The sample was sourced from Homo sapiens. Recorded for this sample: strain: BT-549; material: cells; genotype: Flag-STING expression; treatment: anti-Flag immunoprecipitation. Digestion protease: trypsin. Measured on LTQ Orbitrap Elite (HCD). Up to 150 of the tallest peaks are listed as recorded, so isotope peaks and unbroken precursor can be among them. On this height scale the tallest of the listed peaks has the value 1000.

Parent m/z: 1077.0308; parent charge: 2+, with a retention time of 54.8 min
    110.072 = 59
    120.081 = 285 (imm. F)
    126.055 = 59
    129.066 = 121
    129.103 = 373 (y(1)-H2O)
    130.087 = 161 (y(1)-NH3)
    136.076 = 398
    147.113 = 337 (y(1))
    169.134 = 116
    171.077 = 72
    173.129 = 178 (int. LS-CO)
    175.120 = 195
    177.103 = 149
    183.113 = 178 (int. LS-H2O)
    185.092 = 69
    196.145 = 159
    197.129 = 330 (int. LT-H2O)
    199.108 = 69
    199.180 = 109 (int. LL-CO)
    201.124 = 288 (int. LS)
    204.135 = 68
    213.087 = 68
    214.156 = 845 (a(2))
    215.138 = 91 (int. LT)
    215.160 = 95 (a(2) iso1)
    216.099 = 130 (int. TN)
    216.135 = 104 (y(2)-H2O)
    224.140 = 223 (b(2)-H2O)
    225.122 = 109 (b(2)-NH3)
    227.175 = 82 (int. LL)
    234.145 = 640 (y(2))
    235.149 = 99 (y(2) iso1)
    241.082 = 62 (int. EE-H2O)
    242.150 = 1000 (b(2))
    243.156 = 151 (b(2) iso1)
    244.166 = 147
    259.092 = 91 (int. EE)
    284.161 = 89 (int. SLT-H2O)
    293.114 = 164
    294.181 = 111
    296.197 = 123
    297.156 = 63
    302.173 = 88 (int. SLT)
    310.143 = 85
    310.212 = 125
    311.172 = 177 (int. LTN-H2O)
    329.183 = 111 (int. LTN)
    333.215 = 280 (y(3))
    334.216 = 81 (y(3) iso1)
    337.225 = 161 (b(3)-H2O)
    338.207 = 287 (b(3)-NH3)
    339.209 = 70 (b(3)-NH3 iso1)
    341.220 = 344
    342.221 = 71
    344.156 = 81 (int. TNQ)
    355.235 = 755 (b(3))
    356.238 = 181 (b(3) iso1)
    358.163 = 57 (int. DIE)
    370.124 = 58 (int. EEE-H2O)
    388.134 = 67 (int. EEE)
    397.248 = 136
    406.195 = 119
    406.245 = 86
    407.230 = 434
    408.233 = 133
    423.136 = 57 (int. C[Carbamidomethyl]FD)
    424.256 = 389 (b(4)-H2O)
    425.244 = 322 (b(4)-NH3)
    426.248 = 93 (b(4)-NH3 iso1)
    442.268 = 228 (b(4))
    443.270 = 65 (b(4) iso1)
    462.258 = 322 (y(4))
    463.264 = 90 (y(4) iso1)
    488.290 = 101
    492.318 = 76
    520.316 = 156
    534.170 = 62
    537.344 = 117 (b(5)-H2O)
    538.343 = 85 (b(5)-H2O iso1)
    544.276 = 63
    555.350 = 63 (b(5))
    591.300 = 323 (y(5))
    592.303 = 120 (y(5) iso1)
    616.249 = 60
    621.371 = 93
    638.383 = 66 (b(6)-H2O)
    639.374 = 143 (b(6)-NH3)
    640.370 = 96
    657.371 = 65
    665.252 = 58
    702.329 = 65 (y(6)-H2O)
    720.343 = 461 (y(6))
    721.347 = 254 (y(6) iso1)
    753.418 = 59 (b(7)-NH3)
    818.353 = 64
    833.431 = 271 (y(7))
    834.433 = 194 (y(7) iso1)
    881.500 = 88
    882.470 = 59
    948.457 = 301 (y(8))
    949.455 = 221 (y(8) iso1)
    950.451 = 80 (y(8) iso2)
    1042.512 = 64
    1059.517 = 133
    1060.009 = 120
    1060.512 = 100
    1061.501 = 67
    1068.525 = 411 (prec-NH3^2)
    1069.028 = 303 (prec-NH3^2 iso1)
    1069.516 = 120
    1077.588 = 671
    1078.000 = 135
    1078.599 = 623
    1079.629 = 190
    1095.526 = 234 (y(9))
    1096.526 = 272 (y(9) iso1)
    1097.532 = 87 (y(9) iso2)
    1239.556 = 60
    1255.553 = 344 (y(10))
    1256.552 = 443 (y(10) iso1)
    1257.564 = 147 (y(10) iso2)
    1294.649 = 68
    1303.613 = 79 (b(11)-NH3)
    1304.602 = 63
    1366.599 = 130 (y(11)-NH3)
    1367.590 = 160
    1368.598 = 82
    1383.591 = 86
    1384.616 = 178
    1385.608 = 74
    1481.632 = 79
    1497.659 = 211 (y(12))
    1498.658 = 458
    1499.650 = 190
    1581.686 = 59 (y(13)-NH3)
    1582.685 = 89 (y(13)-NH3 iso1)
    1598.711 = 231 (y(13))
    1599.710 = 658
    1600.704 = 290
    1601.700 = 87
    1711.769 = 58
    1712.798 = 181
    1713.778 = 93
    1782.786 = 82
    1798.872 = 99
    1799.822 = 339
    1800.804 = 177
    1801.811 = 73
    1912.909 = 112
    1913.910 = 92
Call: QLLSLTNQC[Carbamidomethyl]FDIEEEVSK, near certain
Modifications: carbamidomethylation on C9
Molecular formula: C92H149N23O34S
Error: +5.2 ppm
Matched intensity: 59%
Cleavages seen: 15 of 17
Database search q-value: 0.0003
Protein: Serine/threonine-protein kinase TBK1 (TBK1, Q9UHD2)
Location: 629-646
Observed mass: 2152.047 Da
Stretches of unproven order: Q1-L2, N7-Q8